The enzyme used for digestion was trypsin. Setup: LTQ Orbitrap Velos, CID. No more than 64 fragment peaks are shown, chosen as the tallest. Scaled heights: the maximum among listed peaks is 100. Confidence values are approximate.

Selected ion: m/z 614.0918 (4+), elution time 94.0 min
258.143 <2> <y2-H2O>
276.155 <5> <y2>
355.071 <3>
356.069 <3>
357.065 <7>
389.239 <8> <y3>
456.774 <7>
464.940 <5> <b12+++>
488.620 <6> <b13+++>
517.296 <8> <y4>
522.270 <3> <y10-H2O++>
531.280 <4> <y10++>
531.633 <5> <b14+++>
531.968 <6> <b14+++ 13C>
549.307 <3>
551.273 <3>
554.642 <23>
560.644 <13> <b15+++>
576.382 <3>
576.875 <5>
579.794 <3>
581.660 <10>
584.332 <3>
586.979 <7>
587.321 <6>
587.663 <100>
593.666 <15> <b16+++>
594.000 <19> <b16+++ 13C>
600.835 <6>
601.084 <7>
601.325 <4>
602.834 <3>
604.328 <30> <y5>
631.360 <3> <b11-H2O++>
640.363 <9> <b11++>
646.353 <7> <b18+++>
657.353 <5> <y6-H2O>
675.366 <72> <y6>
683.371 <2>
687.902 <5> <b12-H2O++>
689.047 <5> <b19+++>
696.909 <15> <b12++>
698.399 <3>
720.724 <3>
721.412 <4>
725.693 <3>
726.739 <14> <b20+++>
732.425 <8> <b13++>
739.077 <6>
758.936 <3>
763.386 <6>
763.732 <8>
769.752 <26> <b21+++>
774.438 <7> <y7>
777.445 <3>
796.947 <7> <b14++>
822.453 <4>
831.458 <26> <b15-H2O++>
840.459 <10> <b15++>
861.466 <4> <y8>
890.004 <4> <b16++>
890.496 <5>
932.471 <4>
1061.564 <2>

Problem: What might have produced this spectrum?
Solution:
#1 EIKKPELEAQLIAESVASQLEK: 99%